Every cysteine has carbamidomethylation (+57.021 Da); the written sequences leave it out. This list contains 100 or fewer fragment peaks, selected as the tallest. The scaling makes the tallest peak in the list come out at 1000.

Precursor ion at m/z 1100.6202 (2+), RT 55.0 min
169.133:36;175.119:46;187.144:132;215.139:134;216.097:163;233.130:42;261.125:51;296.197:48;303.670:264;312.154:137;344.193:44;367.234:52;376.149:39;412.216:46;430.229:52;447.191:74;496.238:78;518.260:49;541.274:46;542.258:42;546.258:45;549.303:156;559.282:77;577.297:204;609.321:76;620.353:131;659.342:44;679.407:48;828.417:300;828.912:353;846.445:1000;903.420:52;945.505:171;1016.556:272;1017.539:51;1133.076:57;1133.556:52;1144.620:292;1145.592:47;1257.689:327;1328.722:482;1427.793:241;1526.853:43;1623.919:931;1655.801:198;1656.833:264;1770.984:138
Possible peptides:
* TLSQFPVVALQAVPEAGIFGR	fairly confident, 90%
PTMs: none
Chemical formula: C102H162N26O28
Calculated monoisotopic mass: 2199.2052 Da
Precursor error: +9.4 ppm
Cleavages seen: 13 of 20
Assigned peaks: y1 (175.119), y6 (620.353), y8 (846.445), y9 (945.505), y10 (1016.556), y11 (1144.620), y12 (1257.689), y13 (1328.722), y14 (1427.793), y15 (1526.853), y16 (1623.919), y17 (1770.984), b2 (215.139), b4 (430.229), b5 (577.297), b4-H2O (412.216), b5-H2O (559.282), a2 (187.144), a5 (549.303), SQ internal (216.097), PVV internal (296.197), FPV internal (344.193), PVVA internal (367.234)

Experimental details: The sample under study is from Burkholderia sp. H5.7(2011). Experimental condition: strain: SRS-46; genome: SAMN08567954; material: cells; treatment: uranyl nitrate; dose: 1000 µM uranium; time: 1 day; medium: 4 M medium with 0.04% yeast extract. Proteolysis: trypsin. The measurements were made on Q Exactive.